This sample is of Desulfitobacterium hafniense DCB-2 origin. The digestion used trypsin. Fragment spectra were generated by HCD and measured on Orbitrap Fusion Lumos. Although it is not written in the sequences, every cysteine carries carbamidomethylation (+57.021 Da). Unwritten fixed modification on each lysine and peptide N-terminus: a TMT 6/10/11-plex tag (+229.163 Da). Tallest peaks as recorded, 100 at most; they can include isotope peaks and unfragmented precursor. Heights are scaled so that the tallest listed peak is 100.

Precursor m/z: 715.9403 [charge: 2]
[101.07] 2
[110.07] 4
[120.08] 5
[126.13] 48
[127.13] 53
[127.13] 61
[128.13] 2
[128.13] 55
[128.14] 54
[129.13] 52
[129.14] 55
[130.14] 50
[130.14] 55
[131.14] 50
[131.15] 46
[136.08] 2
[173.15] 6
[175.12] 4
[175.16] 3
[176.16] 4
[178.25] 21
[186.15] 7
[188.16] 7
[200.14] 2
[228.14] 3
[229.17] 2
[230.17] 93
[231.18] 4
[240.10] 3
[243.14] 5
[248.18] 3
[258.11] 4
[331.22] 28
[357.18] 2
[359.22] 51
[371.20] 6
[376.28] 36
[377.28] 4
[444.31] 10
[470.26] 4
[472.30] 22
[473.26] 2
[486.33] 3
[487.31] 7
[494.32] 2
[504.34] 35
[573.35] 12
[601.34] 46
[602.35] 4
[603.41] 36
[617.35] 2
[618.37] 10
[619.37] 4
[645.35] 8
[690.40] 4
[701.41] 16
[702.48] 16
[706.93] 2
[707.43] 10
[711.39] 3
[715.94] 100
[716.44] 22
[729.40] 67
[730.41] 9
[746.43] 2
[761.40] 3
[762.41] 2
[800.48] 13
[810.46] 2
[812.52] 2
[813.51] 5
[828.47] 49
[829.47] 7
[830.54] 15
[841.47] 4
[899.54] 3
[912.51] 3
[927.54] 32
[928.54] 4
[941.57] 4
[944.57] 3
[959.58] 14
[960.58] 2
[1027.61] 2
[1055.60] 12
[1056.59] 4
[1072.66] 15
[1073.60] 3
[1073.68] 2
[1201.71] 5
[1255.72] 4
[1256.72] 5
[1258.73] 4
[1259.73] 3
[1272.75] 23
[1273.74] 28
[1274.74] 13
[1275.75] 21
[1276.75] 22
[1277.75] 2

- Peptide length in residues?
  Length: 8 residues.

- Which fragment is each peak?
  101.07 → imm. Q
126.13 → tag reporter
127.13 → tag reporter
127.13 → tag reporter
128.13 → tag reporter
128.13 → tag reporter
128.14 → tag reporter
129.13 → tag reporter
129.14 → tag reporter
130.14 → tag reporter
130.14 → tag reporter
131.14 → tag reporter
131.15 → tag reporter
200.14 → internal QV-CO
228.14 → internal QV
230.17 → intact tag
231.18 → intact tag iso1
240.10 → internal EQ-H2O
243.14 → internal LE
258.11 → internal EQ
331.22 → a1
357.18 → internal EQV
359.22 → b1
371.20 → internal LEQ
376.28 → y1
377.28 → y1 iso1
444.31 → a2
470.26 → internal LEQV
472.30 → b2
486.33 → y2-H2O
487.31 → y2-NH3
504.34 → y2
573.35 → a3
601.34 → b3
602.35 → b3 iso1
603.41 → y3
701.41 → a4
702.48 → y4
706.93 → prec-H2O++
707.43 → prec-NH3++
711.39 → b4-H2O
715.94 → prec++
716.44 → prec++ iso1
729.40 → b4
730.41 → b4 iso1
800.48 → a5
810.46 → b5-H2O
813.51 → y5-NH3
828.47 → b5
829.47 → b5 iso1
830.54 → y5
899.54 → a6
927.54 → b6
928.54 → b6 iso1
941.57 → y6-H2O
959.58 → y6
960.58 → y6 iso1
1027.61 → a7
1055.60 → b7
1072.66 → y7

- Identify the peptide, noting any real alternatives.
  ELEQVVQK (confident)